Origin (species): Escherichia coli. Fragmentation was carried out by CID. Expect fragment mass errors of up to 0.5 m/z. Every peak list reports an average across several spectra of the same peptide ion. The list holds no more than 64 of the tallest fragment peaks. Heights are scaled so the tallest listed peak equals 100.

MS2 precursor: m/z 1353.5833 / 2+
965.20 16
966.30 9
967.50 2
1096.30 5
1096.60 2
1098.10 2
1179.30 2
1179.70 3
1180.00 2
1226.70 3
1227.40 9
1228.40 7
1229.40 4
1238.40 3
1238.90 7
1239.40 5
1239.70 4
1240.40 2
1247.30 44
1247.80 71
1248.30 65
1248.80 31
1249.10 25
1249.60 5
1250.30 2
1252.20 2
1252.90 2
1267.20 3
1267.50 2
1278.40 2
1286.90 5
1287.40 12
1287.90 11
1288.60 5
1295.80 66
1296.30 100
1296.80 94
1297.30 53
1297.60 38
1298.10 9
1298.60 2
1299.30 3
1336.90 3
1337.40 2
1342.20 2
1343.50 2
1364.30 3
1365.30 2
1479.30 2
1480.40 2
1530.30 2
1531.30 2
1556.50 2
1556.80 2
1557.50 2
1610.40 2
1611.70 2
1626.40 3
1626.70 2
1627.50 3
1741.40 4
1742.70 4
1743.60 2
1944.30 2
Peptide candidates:
- DPHGNIEC[+57.0215]VQTLDMMPENFSDTR: 0.90
Explained intensity: 31% | Organism: Escherichia coli
Assignments: y8 at 965.20; y8+i at 966.30; y9 at 1096.30; y10 at 1227.40; y10+i at 1228.40; y21^2 at 1247.80; y22-H2O^2 or y22-NH3^2 at 1287.40; y22^2 at 1296.30; b12 at 1364.30; b12+i at 1365.30; b13 at 1479.30; b13+i at 1480.40; y13 at 1556.50; b15 at 1741.40